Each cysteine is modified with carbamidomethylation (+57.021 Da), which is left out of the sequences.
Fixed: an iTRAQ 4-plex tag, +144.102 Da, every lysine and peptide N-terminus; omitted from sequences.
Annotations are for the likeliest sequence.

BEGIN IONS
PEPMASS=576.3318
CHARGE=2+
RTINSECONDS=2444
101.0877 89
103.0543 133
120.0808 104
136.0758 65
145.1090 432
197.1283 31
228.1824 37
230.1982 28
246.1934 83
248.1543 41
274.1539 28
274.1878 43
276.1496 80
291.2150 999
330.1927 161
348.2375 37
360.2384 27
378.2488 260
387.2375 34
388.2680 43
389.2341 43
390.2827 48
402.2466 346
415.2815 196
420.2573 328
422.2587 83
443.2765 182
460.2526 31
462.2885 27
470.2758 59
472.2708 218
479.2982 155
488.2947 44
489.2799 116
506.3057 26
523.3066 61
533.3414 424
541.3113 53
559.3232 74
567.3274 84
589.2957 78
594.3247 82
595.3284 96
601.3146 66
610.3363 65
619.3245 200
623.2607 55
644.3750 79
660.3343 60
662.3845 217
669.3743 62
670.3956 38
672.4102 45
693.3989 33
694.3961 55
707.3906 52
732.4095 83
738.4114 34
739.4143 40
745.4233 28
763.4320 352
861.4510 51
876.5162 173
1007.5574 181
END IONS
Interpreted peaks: cleaved tag = 145.1090, a1 = 248.1543, y1-NH3 = 274.1878, b1 = 276.1496, y1 = 291.2150, b2 = 389.2341, y2-H2O = 402.2466, y2 = 420.2573, a3 = 462.2885, b3-H2O = 472.2708, y3 = 533.3414, precursor-H2O^2 = 567.3274, b4-H2O = 601.3146, b4 = 619.3245, y4-H2O = 644.3750, y4 = 662.3845, b5 = 732.4095, y5-H2O = 745.4233, y5 = 763.4320, b6 = 861.4510, y6 = 876.5162
Best hit: MLTELEK (0.99)
Calculated mass: 1150.6511 Da; Share of listed intensity explained: 57%; Cleavages seen: 6 of 6; Species: Homo sapiens; Neutral mass: 1150.649 Da; Residues the ladder does not order: none

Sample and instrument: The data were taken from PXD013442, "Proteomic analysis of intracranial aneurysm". The sample under study is from Homo sapiens. The study examines the proteomic basis of intracranial aneurysm formation, rupture and subsequent cerebral vasospasm. Pooled brain vessel tissue and serum from three patient subgroups with intracranial aneurysm and a control group without cerebrovascular disorder were compared by iTRAQ labelling, with each run holding all four groups. The sample: material: brain vessel tissue; groups in itraq mix: control and three intracranial aneurysm subgroups (pooled). Proteins were cut into peptides with trypsin. Instrument = LTQ Orbitrap; fragmentation = HCD.